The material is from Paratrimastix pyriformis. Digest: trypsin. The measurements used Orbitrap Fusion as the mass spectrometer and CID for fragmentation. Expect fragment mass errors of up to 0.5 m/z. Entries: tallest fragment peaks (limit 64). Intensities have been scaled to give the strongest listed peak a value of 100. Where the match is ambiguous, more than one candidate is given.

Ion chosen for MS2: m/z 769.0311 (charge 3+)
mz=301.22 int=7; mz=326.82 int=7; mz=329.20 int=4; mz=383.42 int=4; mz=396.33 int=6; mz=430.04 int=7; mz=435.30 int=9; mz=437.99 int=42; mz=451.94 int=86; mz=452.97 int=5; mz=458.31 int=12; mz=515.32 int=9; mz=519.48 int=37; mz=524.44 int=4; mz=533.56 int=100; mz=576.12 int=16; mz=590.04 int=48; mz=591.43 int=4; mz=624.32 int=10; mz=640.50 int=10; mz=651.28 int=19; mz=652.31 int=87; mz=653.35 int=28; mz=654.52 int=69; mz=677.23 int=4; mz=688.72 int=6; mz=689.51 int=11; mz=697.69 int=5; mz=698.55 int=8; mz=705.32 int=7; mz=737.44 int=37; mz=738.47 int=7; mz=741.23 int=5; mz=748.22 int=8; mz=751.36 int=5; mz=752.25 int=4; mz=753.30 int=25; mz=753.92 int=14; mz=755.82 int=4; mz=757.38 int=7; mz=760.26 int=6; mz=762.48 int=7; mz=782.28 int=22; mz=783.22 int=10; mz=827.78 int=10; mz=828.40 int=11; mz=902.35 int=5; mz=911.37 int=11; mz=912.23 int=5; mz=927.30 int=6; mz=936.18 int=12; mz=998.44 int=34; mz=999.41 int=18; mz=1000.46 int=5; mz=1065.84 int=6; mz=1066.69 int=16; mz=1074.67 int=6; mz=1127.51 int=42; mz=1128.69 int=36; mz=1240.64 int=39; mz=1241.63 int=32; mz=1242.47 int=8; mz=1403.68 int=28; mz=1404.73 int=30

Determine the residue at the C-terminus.
Arginine, symbol R.

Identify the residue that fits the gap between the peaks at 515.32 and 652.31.
The interval measures 136.99 and matches histidine (H), residue mass 137.06.

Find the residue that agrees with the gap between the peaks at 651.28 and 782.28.
The spacing comes out at 131.00. That corresponds to methionine (M), residue mass 131.04.

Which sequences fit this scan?
[+229.1629]-VEGHIHYIESEMSEMER
P(correct): 0.99

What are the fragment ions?
301.22 [a1]; 329.20 [b1]; 383.42 [b5^2]; 435.30 [y3]; 451.94 [b6^2]; 458.31 [b2]; 515.32 [b3]; 533.56 [b7^2]; 590.04 [b8^2]; 624.32 [a4 or b14^3]; 651.28 [y5]; 652.31 [b4]; 653.35 [b4 M+1]; 654.52 [b9^2]; 753.30 [b11-18^2]; 782.28 [y6]; 783.22 [y6 M+1]; 828.40 [b12^2]; 902.35 [b6]; 911.37 [y7]; 912.23 [y7 M+1]; 936.18 [b14^2]; 998.44 [y8]; 999.41 [y8 M+1]; 1127.51 [y9]; 1128.69 [y9 M+1]; 1240.64 [y10]; 1241.63 [y10 M+1]; 1403.68 [y11]; 1404.73 [y11 M+1]

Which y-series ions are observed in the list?
y3, y5, y6, y7, y8, y9, y10 and y11.

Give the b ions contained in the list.
b1, b2, b3, b4, b5, b6, b7, b8, b9, b12 and b14.